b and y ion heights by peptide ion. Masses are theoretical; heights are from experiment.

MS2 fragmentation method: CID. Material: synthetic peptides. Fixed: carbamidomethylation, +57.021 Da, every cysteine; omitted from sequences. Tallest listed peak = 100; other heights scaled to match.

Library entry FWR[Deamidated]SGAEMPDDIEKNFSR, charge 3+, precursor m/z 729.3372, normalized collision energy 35
334.155; 16 b2
447.246; 1 y7++
491.240; 5 b3
504.759; 2 y8++
578.272; 2 b4
610.799; 7 y10++
676.319; 5 y11++
740.840; 6 y12++
776.359; 7 y13++
804.870; 26 y14++
848.386; 100 y15++
926.928; 42 y16++
1220.591; 2 y10

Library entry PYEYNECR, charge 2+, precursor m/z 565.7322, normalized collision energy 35
175.119; 2 y1
261.123; 24 b2
335.150; 20 y2
390.166; 23 b3
464.192; 7 y3
517.206; 4 y7++
553.229; 7 b4
578.235; 16 y4
667.272; 2 b5
741.298; 50 y5
796.315; 8 b6
870.341; 100 y6
956.345; 1 b7
1033.404; 21 y7

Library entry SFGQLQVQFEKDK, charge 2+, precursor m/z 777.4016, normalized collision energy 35
235.108; 5 b2
262.140; 9 y2
292.129; 2 b3
390.235; 13 y3
420.188; 9 b4
447.240; 2 y7++
519.277; 15 y4
533.272; 12 b5
567.811; 7 y9++
631.841; 15 y10++
660.351; 100 y11++
661.330; 10 b6
666.346; 35 y5
704.349; 2 b12++
733.886; 8 y12++
760.399; 17 b7
794.404; 21 y6
888.457; 6 b8
893.473; 57 y7
1021.531; 59 y8
1035.526; 6 b9
1134.615; 49 y9
1164.568; 9 b10
1262.674; 3 y10
1292.663; 5 b11
1319.695; 13 y11
1407.690; 17 b12

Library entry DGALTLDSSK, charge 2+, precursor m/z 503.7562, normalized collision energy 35
173.056; 10 b2
234.145; 2 y2
244.093; 46 b3
321.177; 6 y3
357.177; 34 b4
382.213; 3 y7++
417.732; 2 y8++
436.204; 16 y4
446.243; 2 y9++
458.225; 14 b5
549.288; 33 y5
571.309; 6 b6
650.336; 100 y6
686.336; 4 b7
763.420; 57 y7
773.368; 2 b8
834.457; 6 y8
860.400; 2 b9

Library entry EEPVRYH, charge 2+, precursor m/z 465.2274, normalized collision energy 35
156.077; 7 y1
259.092; 16 b2
319.140; 4 y2
336.185; 100 y5++
356.145; 2 b3
400.706; 6 y6++
455.214; 7 b4
475.241; 7 y3
574.310; 5 y4
611.315; 2 b5
671.362; 66 y5
774.378; 6 b6

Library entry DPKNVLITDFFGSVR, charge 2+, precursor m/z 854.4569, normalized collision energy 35
341.182; 3 b3
361.219; 2 y3
390.734; 1 b7++
414.206; 2 y7++
418.241; 8 y4
455.225; 11 b4
464.730; 3 y8++
498.772; 1 b9++
521.272; 2 y9++
554.293; 30 b5
565.309; 7 y5
572.306; 2 b10++
627.348; 2 y11++
645.840; 2 b11++
667.377; 24 b6
674.351; 3 b12++
684.370; 6 y12++
712.378; 23 y6
717.867; 6 b13++
748.417; 34 y13++
767.401; 4 b14++
780.461; 34 b7
796.943; 100 y14++
827.405; 31 y7
881.509; 11 b8
928.452; 42 y8
996.536; 8 b9
1041.536; 30 y9
1143.604; 5 b10
1154.620; 56 y10
1253.689; 16 y11
1290.673; 5 b11
1347.694; 2 b12
1367.732; 2 y12
1434.726; 1 b13
1495.827; 1 y13
1533.795; 4 b14

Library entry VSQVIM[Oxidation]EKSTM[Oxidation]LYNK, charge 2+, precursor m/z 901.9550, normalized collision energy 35
414.235; 40 b4
424.219; 40 y3
527.319; 20 b5
537.303; 40 y4
674.354; 40 b6
684.339; 20 y5
690.349; 40 b12++
695.341; 20 y11++
744.875; 40 y12++
785.386; 20 y6
803.397; 20 b7
808.905; 40 y13++
828.902; 40 b14++
852.421; 60 y14++
872.418; 100 y7
1000.513; 60 y8
1129.556; 60 y9
1276.591; 60 y10
1379.691; 20 b12
1389.675; 60 y11
1542.754; 40 b13

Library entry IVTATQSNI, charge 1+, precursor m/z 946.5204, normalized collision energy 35
314.207; 3 b3
333.177; 4 y3
385.245; 5 b4
461.235; 28 y4
486.292; 15 b5
562.283; 53 y5
614.351; 74 b6
633.320; 27 y6
701.383; 57 b7
734.368; 100 y7
815.426; 94 b8
833.436; 10 y8